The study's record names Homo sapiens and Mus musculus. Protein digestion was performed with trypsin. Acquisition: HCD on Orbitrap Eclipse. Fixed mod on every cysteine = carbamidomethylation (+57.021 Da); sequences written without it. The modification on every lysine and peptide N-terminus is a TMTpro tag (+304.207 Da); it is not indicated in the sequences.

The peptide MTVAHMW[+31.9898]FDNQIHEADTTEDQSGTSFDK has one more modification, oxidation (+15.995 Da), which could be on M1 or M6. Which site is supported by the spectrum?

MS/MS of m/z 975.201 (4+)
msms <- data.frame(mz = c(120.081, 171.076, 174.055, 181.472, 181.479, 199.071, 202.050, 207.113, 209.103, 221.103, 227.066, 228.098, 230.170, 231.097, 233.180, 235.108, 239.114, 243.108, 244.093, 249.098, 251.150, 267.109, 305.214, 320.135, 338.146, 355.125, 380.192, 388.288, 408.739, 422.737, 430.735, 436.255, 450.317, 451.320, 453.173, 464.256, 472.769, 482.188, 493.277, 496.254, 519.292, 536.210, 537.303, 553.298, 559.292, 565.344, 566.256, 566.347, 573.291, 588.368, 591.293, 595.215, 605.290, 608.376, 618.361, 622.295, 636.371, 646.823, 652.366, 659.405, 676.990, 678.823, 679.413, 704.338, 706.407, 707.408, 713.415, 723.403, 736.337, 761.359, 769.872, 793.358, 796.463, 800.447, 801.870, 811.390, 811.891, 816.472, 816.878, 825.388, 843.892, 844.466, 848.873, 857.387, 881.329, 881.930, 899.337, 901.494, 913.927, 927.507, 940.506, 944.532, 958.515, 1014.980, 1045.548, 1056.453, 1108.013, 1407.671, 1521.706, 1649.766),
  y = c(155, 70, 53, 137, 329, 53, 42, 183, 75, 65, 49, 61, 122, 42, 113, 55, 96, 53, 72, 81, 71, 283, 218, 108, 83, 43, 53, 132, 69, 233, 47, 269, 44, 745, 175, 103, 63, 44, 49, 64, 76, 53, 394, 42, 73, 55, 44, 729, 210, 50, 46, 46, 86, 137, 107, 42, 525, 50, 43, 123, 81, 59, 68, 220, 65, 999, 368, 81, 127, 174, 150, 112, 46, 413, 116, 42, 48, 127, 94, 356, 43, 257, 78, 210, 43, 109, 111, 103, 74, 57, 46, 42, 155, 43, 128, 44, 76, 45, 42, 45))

Answer: M6 (MTVAHM[+15.9949]W[+31.9898]FDNQIHEADTTEDQSGTSFDK). Judged by b2 at 537.303, b3 at 636.371 and b4 at 707.408, the fit is to M6 and not to M1.

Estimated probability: 90%
Interpreted peaks:
451.320 → y1
566.347 → y2
713.415 → y3
800.447 → y4
901.494 → y5
958.515 → y6
1045.548 → y7
436.255 → b1
537.303 → b2
636.371 → b3
707.408 → b4
844.466 → b5
422.737 → b5(2+)
496.254 → b6(2+)
605.290 → b7(2+)
678.823 → b8(2+)
736.337 → b9(2+)
793.358 → b10(2+)
857.387 → b11(2+)
913.927 → b12(2+)
940.506 → y6-18
801.870 → y12-17(2+)
519.292 → b2-18
618.361 → b3-18
927.507 → b6-64
1407.671 → b9-64
1521.706 → b10-64
1649.766 → b11-64
848.873 → b11-17(2+)
608.376 → a3
679.413 → a4
816.472 → a5
207.113 → int. SF-28
209.103 → int. AH
231.097 → int. TE
235.108 → int. SF
239.114 → int. HE-28
243.108 → int. NQ
244.093 → int. DQ
249.098 → int. HE-18
251.150 → int. IH
267.109 → int. HE
320.135 → int. HEA-18
338.146 → int. HEA
380.192 → int. IHE
453.173 → int. HEAD
595.215 → int. W[+31.9898]FDN
120.081 → imm. F
305.214 → cleaved tag